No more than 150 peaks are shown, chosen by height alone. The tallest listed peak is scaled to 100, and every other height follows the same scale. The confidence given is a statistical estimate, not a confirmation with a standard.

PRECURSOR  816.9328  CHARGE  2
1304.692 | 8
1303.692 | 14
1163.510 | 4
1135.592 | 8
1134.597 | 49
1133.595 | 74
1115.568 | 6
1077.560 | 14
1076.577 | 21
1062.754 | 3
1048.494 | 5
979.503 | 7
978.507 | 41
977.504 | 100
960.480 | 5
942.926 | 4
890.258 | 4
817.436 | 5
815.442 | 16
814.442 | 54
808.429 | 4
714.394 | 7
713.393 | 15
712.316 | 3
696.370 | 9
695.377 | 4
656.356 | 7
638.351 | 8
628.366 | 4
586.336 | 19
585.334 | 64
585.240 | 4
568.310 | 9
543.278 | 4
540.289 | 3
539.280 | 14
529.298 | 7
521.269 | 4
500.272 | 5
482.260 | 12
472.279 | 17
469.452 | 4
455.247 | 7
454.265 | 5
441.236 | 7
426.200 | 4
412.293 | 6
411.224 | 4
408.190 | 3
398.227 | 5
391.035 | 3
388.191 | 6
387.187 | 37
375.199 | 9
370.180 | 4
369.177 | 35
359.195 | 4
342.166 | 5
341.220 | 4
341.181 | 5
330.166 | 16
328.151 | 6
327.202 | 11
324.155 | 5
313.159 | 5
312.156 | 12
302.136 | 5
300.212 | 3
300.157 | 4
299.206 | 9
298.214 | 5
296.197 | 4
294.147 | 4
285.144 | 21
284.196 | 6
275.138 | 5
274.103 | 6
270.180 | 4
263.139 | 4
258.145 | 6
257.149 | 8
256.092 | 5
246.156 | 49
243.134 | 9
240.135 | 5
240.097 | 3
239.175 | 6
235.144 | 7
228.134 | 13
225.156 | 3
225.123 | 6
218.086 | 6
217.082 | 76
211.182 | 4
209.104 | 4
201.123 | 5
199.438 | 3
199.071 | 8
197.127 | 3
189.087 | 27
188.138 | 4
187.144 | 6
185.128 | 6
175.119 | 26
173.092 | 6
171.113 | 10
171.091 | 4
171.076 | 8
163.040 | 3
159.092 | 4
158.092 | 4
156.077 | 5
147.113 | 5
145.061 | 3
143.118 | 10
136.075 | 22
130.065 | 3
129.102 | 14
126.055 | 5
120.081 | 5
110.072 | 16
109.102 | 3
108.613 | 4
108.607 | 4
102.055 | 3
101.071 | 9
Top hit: SELGLGVYTQPIEAR - 99%
Calculated mass: 1631.8519 Da
Matched intensity: 74%
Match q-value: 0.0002
Protein's organism: Salmo salar
Observed mass: 1631.851 Da
Order not fixed by the main ion series: S1-E2, P11-I12
Peak annotations:
101.071 Imm-Q
102.055 Imm-E
136.075 Imm-Y
143.118 internal LG-CO
158.092 y1-NH3
171.113 internal LG
175.119 y1
189.087 a2
199.071 b2-H2O
217.082 b2
218.086 b2 M+1
225.123 internal EL-H2O
228.134 internal GLG
235.144 internal VY-CO
243.134 internal EL
246.156 y2
263.139 internal VY
270.180 internal LGV
284.196 internal LGL
300.157 internal ELG
312.156 b3-H2O
313.159 b3-H2O M+1
327.202 internal GLGV
330.166 b3
341.220 internal LGLG
359.195 a4
369.177 b4-H2O
370.180 b4-H2O M+1
375.199 y3
387.187 b4
388.191 b4 M+1
411.224 internal PIEA
472.279 a5
482.260 b5-H2O
500.272 b5
539.280 b6-H2O
568.310 y5-NH3
585.334 y5
586.336 y5 M+1
628.366 a7
638.351 b7-H2O
656.356 b7
695.377 y6-H2O
696.370 y6-NH3
713.393 y6
714.394 y6 M+1
814.442 y7
815.442 y7 M+1
960.480 y8-NH3
977.504 y8
978.507 y8 M+1
979.503 y8 M+2
1076.577 y9
1133.595 y10
1134.597 y10 M+1
1135.592 y10 M+2
1303.692 y12
1304.692 y12 M+1

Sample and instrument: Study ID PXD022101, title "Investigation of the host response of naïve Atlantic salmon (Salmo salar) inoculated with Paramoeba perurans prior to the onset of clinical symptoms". The sample was obtained from Salmo salar. Sample details: material: blood serum. The proteins were cleaved with trypsin. Mass spectrometer: Q Exactive. Fragmentation method: HCD.